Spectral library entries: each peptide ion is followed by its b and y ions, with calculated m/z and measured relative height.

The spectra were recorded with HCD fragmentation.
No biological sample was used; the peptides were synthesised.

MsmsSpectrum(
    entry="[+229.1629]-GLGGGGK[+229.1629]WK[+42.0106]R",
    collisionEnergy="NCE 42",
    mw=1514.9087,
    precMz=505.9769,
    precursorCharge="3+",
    data=[(175.119, 10000, "y1"), (287.192, 3501, "b1"), (345.224, 1100, "y2"), (400.276, 1700, "b2"), (444.784, 200, "y4^2"), (457.297, 1400, "b3"), (473.295, 200, "y5^2"), (493.313, 7202, "b7^2"), (501.806, 500, "y6^2"), (530.317, 600, "y7^2"), (531.304, 900, "y3"), (558.827, 2000, "y8^2"), (571.340, 700, "b5"), (586.353, 2200, "b8^2"), (615.369, 800, "y9^2"), (628.362, 700, "b6"), (671.406, 2300, "b9^2"), (1002.605, 100, "y6"), (1059.626, 200, "y7"), (1116.648, 600, "y8")]
)

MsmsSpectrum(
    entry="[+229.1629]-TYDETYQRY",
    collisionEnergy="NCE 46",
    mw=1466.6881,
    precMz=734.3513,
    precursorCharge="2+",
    data=[(182.081, 1000, "y1"), (331.218, 2700, "b1"), (338.182, 700, "y2"), (466.241, 800, "y3"), (494.281, 1400, "b2"), (609.308, 10000, "b3"), (629.304, 400, "y4"), (730.352, 1000, "y5"), (738.351, 5601, "b4"), (839.398, 2100, "b5"), (859.394, 1600, "y6"), (974.421, 1200, "y7"), (1130.520, 300, "b7")]
)

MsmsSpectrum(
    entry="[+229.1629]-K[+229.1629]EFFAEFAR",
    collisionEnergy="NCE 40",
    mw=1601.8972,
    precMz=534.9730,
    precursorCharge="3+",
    data=[(175.119, 8599, "y1"), (246.156, 600, "y2"), (294.218, 400, "b1^2"), (358.739, 3501, "b2^2"), (393.224, 3401, "y3"), (432.273, 2700, "b3^2"), (505.807, 3601, "b4^2"), (522.267, 700, "y4"), (541.326, 4500, "b5^2"), (593.304, 1700, "y5"), (605.847, 10000, "b6^2"), (679.381, 1300, "b7^2"), (714.900, 1700, "b8^2"), (740.373, 1500, "y6"), (887.441, 1400, "y7"), (1016.484, 700, "y8")]
)

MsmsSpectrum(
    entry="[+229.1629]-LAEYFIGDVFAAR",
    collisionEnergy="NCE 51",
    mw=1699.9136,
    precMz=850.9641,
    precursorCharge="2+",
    data=[(175.119, 10000, "y1"), (246.156, 1500, "y2"), (317.193, 1100, "y3"), (343.254, 9600, "b1"), (414.291, 6201, "b2"), (464.262, 800, "y4"), (543.334, 9902, "b3"), (563.330, 2500, "y5"), (706.397, 4500, "b4"), (735.378, 200, "y7"), (853.466, 1600, "b5"), (966.550, 100, "b6"), (1138.598, 300, "b8")]
)

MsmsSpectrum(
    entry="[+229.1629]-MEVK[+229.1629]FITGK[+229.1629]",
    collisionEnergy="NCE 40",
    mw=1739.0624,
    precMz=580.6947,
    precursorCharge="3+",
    data=[(361.211, 3401, "b1"), (376.276, 9399, "y1"), (433.297, 6499, "y2"), (473.793, 5898, "b4^2"), (490.253, 8701, "b2"), (534.345, 10000, "y3"), (547.328, 6201, "b5^2"), (576.381, 2800, "y6^2"), (589.322, 3101, "b3"), (603.870, 1600, "b6^2"), (625.915, 3201, "y7^2"), (647.429, 4900, "y4"), (690.437, 3799, "y8^2"), (794.497, 6699, "y5")]
)

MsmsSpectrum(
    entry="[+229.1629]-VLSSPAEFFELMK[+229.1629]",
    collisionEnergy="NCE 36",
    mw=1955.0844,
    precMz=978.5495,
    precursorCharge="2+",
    data=[(329.239, 10000, "b1"), (376.276, 7402, "y1"), (442.323, 6699, "b2"), (507.316, 5000, "y2"), (529.355, 6299, "b3"), (616.387, 6099, "b4"), (620.400, 4199, "y3"), (713.440, 200, "b5"), (749.443, 2600, "y4"), (784.477, 1300, "b6"), (896.511, 2500, "y5"), (913.519, 3999, "b7"), (1043.580, 2900, "y6"), (1060.588, 2400, "b8"), (1172.622, 1500, "y7"), (1207.656, 1200, "b9"), (1243.659, 700, "y8"), (1336.699, 2600, "b10"), (1340.712, 5801, "y9"), (1427.744, 1700, "y10"), (1449.783, 1400, "b11"), (1514.776, 2800, "y11"), (1580.823, 700, "b12"), (1627.860, 2300, "y12")]
)

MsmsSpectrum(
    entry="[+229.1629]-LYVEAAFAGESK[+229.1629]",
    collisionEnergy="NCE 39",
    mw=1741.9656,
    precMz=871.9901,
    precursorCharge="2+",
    data=[(343.254, 10000, "b1"), (376.276, 3601, "y1"), (463.308, 4800, "y2"), (506.318, 8501, "b2"), (592.350, 900, "y3"), (605.386, 4099, "b3"), (649.372, 4399, "y4"), (720.409, 3501, "y5"), (734.429, 6001, "b4"), (805.466, 4700, "b5"), (867.477, 3000, "y6"), (876.503, 4199, "b6"), (938.514, 2700, "y7"), (1009.552, 2000, "y8"), (1023.571, 1899, "b7"), (1094.608, 1300, "b8"), (1138.594, 2100, "y9"), (1151.630, 500, "b9"), (1237.663, 1200, "y10"), (1280.672, 700, "b10"), (1367.704, 200, "b11"), (1400.726, 1500, "y11")]
)

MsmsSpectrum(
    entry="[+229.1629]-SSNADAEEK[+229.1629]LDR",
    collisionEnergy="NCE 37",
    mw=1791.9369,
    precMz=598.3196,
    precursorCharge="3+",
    data=[(175.119, 7100, "y1"), (290.146, 300, "y2"), (317.202, 800, "b1"), (380.748, 1200, "y4^2"), (403.230, 200, "y3"), (404.234, 600, "b2"), (445.269, 1600, "y5^2"), (509.790, 400, "y6^2"), (518.277, 1400, "b3"), (545.309, 10000, "y7^2"), (589.314, 1500, "b4"), (602.822, 300, "y8^2"), (638.341, 400, "y9^2"), (695.362, 1000, "y10^2"), (695.864, 1500, "b9^2"), (704.341, 6499, "b5"), (738.878, 1100, "y11^2"), (760.488, 300, "y4"), (775.378, 1000, "b6"), (809.920, 7002, "b11^2"), (889.530, 300, "y5"), (904.421, 900, "b7"), (1033.464, 300, "b8")]
)

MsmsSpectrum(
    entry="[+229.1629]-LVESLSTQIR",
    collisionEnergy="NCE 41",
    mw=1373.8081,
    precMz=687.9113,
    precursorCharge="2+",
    data=[(175.119, 3101, "y1"), (288.203, 600, "y2"), (343.254, 3301, "b1"), (359.216, 10000, "y6^2"), (416.262, 200, "y3"), (442.323, 1000, "b2"), (517.309, 200, "y4"), (571.365, 1700, "b3"), (604.341, 400, "y5"), (658.397, 2400, "b4"), (717.425, 200, "y6"), (771.481, 1000, "b5"), (804.457, 1200, "y7"), (858.513, 900, "b6"), (933.500, 700, "y8"), (959.561, 300, "b7"), (1032.568, 1100, "y9"), (1200.704, 500, "b9")]
)

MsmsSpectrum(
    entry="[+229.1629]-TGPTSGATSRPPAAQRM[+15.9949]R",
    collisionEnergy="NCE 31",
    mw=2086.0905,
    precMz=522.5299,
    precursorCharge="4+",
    data=[(175.119, 2500, "y1"), (331.218, 833, "b1"), (388.239, 10000, "b2"), (471.751, 4167, "y8^2"), (472.249, 3333, "y13^3"), (501.260, 2500, "y14^3"), (567.293, 1666, "y16^3"), (573.309, 3333, "b10^2"), (586.340, 5835, "b4"), (589.322, 2500, "b16^3"), (593.317, 833, "y10^2"), (638.334, 3333, "b17^3"), (643.841, 2500, "y11^2"), (673.372, 2500, "b5"), (679.359, 833, "y12^2"), (707.870, 2500, "y13^2"), (730.393, 4167, "b6"), (751.386, 2500, "y14^2"), (801.430, 1666, "b7"), (801.910, 833, "y15^2")]
)

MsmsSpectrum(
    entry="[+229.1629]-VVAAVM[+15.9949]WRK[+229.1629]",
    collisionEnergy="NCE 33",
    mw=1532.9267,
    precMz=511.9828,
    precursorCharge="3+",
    data=[(266.692, 200, "y2^2"), (329.239, 4700, "b1"), (359.732, 2800, "y3^2"), (376.276, 5698, "y1"), (428.307, 2300, "b2"), (499.344, 3701, "b3"), (518.302, 500, "y6^2"), (553.821, 900, "y7^2"), (570.381, 10000, "b4"), (579.836, 1100, "b8^2"), (603.355, 4299, "y8^2"), (669.450, 5200, "b5"), (816.485, 1000, "b6")]
)